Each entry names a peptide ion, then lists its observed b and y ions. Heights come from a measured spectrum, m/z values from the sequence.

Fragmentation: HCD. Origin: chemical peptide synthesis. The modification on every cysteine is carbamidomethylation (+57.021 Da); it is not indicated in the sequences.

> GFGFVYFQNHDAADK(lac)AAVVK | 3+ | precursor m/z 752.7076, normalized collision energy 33
147.1128	39	y1
173.1284	10	y3++
205.0972	100	b2
244.1656	3	y5++
246.1812	50	y2
262.1186	90	b3
345.2496	21	y3
409.1870	20	b4
416.2867	17	y4
487.3239	11	y5
508.2554	2	b5
598.8171	8	y11++
655.8386	13	y12++
671.3188	3	b6
687.4399	25	y6
719.8679	9	y13++
793.4021	50	y14++
802.4669	9	y7
873.5040	16	y8
874.9338	78	y15++
924.4680	38	y16++
944.5411	22	y9
998.0021	7	y17++
1026.5129	27	y18++
1059.5681	34	y10
1196.6270	24	y11
1310.6699	23	y12
1383.6117	3	b12
1438.7285	7	y13
1585.7969	6	y14

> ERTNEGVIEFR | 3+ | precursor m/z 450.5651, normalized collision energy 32
175.1190	43	y1
226.1186	9	y3++
282.6606	14	y4++
286.1510	2	b2
315.6457	4	b5++
322.1874	64	y2
344.1565	4	b6++
387.1987	1	b3
482.2484	1	y8++
501.2416	11	b4
564.3140	100	y4
588.2882	1	b10++
630.2842	11	b5
663.3824	17	y5
687.3057	72	b6
720.4039	10	y6
786.3741	33	b7
849.4465	1	y7
899.4581	3	b8

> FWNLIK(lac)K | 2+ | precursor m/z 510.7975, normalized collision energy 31
147.1128	44	y1
334.1550	41	b2
344.2236	1	y5++
347.2289	100	y2
437.2633	7	y6++
448.1979	22	b3
460.3130	35	y3
561.2820	5	b4
573.3970	21	y4
674.3661	4	b5
687.4399	100	y5
873.5193	27	y6

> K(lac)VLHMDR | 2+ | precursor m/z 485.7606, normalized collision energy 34
175.1190	32	y1
279.6263	24	y4++
290.1459	7	y2
300.1918	19	b2
336.1683	15	y5++
385.7025	5	y6++
413.2758	6	b3
421.1864	31	y3
550.3348	3	b4
558.2453	54	y4
671.3293	100	y5
681.3752	1	b5
770.3978	26	y6
796.4022	2	b6

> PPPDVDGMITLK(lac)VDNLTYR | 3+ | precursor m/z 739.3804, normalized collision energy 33
175.1190	13	y1
292.1656	1	b3
391.1956	1	y6++
439.2299	22	y3
552.3140	19	y4
666.3569	1	y5
678.3093	1	b7
718.3787	1	b13++
781.3839	20	y6
1023.4816	100	b10
1193.6525	1	y9
1435.7501	11	b13

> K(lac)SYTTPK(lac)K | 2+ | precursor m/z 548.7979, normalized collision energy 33
147.1128	47	y1
288.1554	30	b2
347.2289	14	y2
444.2816	95	y3
448.7398	3	y7++
451.2187	20	b3
545.3293	19	y4
552.2664	6	b4
646.3770	22	y5
653.3141	7	b5
809.4404	47	y6
896.4724	100	y7
950.4829	5	b7

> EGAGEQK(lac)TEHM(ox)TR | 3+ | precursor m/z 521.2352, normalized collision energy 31
175.1190	95	y1
187.0713	100	b2
212.1047	66	y3++
258.1085	42	b3
276.1666	16	y2
280.6341	9	y4++
315.1299	26	b4
345.1554	6	y5++
395.6793	44	y6++
423.2020	31	y3
495.7373	91	y7++
559.7666	87	y8++
560.2609	53	y4
624.2879	25	y9++
652.7986	98	y10++
688.3171	24	y11++
689.3035	18	y5
716.8279	5	y12++
772.3472	7	b7
790.3512	40	y6
990.4673	5	y7
1002.4374	2	b9

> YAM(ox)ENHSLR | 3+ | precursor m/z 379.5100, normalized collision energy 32
175.1190	49	y1
235.1077	24	b2
256.6506	5	y4++
288.2030	14	y2
313.6721	18	y5++
375.2350	37	y3
378.1934	12	y6++
382.1431	3	b3
451.7111	75	y7++
487.2296	100	y8++
511.1857	1	b4
512.2939	19	y4
626.3369	28	y5
755.3795	32	y6

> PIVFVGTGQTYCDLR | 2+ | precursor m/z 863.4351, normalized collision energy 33
175.1190	14	y1
211.1441	76	b2
288.2030	35	y2
310.2125	45	b3
403.2299	2	y3
457.2809	23	b4
556.3494	3	b5
563.2606	4	y4
726.3239	5	y5
827.3716	8	y6
955.4302	5	y7
1012.4517	21	y8
1113.4994	19	y9
1170.5208	100	y10
1269.5892	47	y11
1416.6576	49	y12
1515.7261	29	y13
1628.8101	2	y14

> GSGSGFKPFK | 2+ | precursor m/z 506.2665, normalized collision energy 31
145.0608	52	b2
147.1128	100	y1
202.0822	8	b3
289.1143	12	b4
294.1812	17	y2
346.1357	19	b5
362.2130	33	y6++
391.2340	72	y3
405.7291	31	y7++
434.2398	76	y8++
477.7558	23	y9++
493.2041	2	b6
519.3289	26	y4
621.2991	5	b7
666.3973	8	y5
723.4188	28	y6
810.4509	19	y7
865.4203	6	b9
867.4723	56	y8
954.5043	1	y9

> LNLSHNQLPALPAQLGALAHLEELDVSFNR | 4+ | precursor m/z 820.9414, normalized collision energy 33
175.1190	22	y1
228.1343	17	b2
289.1619	4	y2
341.2183	5	b3
404.2090	13	b7++
436.2303	6	y3
460.7511	13	b8++
509.2774	10	b9++
523.2623	23	y4
544.7960	24	b10++
565.3093	10	b5
601.3380	4	b11++
622.3307	41	y5
679.3522	8	b6
679.8386	21	y11++
694.0322	6	y19+++
715.3572	5	y12++
737.3577	16	y6
807.4108	61	b7
807.4177	61	y14++
835.9285	39	y15++
850.4418	14	y7
892.4705	39	y16++
920.4948	71	b8
956.4998	15	y17++
979.4843	15	y8
992.0184	16	y18++
1017.5476	5	b9
1040.5447	100	y19++
1088.5847	45	b10
1097.0868	6	y20++
1108.5270	39	y9
1132.6053	8	y21++
1181.1317	16	y22++
1201.6688	42	b11
1221.6110	49	y10
1358.6699	48	y11
1429.7070	31	y12
1542.7911	10	y13
1613.8282	5	y14
1670.8496	16	y15
1783.9337	5	y16

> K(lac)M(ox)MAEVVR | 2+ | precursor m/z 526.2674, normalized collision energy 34
175.1190	57	y1
274.1874	8	y2
348.1588	19	b2
373.2558	12	y3
502.2984	12	y4
573.3355	27	y5
704.3760	100	y6
851.4114	18	y7

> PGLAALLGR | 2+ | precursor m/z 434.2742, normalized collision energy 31
155.0815	90	b2
175.1190	39	y1
232.1404	9	y2
268.1656	46	b3
339.2027	13	b4
345.2245	14	y3
410.2398	9	b5
458.3085	25	y4
523.3239	1	b6
529.3456	54	y5
600.3828	78	y6
636.4079	1	b7
713.4669	30	y7
770.4883	100	y8